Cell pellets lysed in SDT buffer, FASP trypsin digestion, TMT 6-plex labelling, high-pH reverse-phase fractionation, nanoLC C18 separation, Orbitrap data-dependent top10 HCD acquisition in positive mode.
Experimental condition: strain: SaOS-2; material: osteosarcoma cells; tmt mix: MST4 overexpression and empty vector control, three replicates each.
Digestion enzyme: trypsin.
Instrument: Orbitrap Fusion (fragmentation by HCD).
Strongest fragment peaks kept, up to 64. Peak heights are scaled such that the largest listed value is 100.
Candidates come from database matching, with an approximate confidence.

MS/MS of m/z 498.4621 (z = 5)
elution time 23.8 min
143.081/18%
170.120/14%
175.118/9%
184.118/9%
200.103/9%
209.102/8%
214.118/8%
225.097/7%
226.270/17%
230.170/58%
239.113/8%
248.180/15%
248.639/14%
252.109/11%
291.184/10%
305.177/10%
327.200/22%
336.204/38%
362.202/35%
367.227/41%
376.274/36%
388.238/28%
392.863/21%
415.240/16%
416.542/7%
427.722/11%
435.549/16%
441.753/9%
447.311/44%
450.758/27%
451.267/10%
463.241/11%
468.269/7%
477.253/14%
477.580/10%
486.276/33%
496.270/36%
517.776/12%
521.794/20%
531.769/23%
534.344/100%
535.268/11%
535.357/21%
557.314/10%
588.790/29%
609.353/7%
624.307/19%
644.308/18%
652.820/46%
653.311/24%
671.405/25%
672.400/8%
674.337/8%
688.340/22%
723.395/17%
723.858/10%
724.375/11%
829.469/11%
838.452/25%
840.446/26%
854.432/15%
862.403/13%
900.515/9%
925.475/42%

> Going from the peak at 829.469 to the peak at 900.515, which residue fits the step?
The interval measures 71.046 and matches alanine (A), residue mass 71.037.

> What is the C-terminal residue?
Lysine, K.

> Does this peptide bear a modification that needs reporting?
Yes. Present: a TMT 6/10/11-plex tag on the N-terminus and a TMT 6/10/11-plex tag on K21.

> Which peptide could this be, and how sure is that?
(+229.16)-HELNMAHNAGAAAAAGTHSAK(+229.16) 99%

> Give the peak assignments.
m/z 376.274: y1
m/z 447.311: y2
m/z 534.344: y3
m/z 671.405: y4
m/z 336.204: y4++
m/z 829.469: y6
m/z 415.240: y6++
m/z 900.515: y7
m/z 450.758: y7++
m/z 486.276: y8++
m/z 521.794: y9++
m/z 557.314: y10++
m/z 367.227: b1
m/z 184.118: b1++
m/z 496.270: b2
m/z 248.639: b2++
m/z 609.353: b3
m/z 723.395: b4
m/z 362.202: b4++
m/z 854.432: b5
m/z 427.722: b5++
m/z 925.475: b6
m/z 463.241: b6++
m/z 531.769: b7++
m/z 588.790: b8++
m/z 392.863: b8+++
m/z 624.307: b9++
m/z 416.542: b9+++
m/z 652.820: b10++
m/z 435.549: b10+++
m/z 688.340: b11++
m/z 723.858: b12++
m/z 327.200: y4-H2O++
m/z 441.753: y7-H2O++
m/z 644.308: b10-NH3++
m/z 143.081: AA internal
m/z 200.103: AGA internal
m/z 209.102: AH internal
m/z 214.118: AAA internal
m/z 225.097: HS internal
m/z 239.113: TH internal
m/z 252.109: HN internal
m/z 230.170: whole tag